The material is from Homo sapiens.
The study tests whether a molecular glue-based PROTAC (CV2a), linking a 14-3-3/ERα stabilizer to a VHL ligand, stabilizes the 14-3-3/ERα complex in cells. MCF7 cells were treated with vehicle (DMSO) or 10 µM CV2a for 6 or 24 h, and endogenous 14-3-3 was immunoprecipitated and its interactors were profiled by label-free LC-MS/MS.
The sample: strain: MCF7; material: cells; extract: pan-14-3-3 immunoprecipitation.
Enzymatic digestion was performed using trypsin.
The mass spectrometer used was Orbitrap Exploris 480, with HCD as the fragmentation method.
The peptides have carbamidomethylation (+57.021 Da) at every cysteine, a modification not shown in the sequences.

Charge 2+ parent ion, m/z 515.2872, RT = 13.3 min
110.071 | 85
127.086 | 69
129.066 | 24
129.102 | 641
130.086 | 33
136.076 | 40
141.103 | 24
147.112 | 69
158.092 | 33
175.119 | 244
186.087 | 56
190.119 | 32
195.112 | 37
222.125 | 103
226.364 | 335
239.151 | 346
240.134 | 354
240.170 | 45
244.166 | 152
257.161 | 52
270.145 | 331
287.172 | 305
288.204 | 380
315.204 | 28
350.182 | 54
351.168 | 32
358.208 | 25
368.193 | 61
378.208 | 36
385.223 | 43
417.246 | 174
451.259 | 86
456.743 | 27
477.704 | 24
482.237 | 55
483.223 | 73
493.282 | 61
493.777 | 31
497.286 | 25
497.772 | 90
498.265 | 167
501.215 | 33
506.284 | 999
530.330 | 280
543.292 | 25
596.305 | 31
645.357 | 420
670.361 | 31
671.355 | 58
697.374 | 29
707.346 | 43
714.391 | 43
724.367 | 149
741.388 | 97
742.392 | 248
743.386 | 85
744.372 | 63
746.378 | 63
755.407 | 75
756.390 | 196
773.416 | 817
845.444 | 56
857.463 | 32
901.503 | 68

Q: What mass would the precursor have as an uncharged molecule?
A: Neutral mass = 2 × (m/z − 1.00728) = 1028.560 Da.

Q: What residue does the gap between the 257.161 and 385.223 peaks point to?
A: Spacing 128.062 -> glutamine (Q), residue mass 128.059.

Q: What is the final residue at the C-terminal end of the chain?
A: It is arginine (R).

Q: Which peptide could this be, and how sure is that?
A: QKQDLEIR
Confidence: 0.99
Other candidates: none

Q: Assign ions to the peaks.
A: 506.284 -> precursor-H2O++; 773.416 -> y6+; 645.357 -> y5+; 288.204 -> y2+; 240.134 -> b2-NH3+; 239.151 -> b2-H2O+; 530.330 -> y4+; 175.119 -> y1+; 756.390 -> y6-NH3+; 417.246 -> y3+; 724.367 -> b6-H2O+; 451.259 -> y7++; 755.407 -> y6-H2O+; 483.223 -> b4-NH3+; 901.503 -> y7+; 368.193 -> b3-NH3+; 482.237 -> b4-H2O+; 257.161 -> b2+; 385.223 -> b3+; 378.208 -> y6-H2O++; 158.092 -> y1-NH3+; 596.305 -> b5-NH3+

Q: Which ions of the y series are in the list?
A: y1, y2, y3, y4, y5, y6 and y7.

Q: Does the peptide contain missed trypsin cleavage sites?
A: 1, after K2.

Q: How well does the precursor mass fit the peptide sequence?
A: With a calculated m/z of 515.2880, the error comes to -1.6 ppm.

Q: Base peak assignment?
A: The peak at m/z 506.284 is assigned to precursor-H2O++, which represents the whole peptide after loss of water.